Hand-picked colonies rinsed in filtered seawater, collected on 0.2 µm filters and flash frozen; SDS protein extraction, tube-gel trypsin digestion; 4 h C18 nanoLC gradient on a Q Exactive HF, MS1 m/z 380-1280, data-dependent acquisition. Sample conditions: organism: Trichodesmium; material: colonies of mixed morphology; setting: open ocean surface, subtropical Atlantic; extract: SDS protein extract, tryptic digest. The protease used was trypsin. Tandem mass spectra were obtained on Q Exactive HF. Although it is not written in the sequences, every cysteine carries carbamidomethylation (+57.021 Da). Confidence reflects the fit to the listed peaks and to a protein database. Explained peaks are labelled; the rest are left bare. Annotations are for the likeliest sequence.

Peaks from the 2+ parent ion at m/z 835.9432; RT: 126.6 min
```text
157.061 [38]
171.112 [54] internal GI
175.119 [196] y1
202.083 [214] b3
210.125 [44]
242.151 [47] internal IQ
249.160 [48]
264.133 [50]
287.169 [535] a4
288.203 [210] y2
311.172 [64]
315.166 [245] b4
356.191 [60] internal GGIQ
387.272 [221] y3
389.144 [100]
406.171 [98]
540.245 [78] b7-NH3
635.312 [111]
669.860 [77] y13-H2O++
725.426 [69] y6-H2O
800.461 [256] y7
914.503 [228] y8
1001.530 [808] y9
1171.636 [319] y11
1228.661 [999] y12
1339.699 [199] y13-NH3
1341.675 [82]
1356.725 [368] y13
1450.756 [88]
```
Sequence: SGGIQGGISNGENIVLR (prob. 99%)
Precursor mass error: -1.7 ppm
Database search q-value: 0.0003
Order not fixed by the main ion series: S1-G3, G7-I8, G11-I14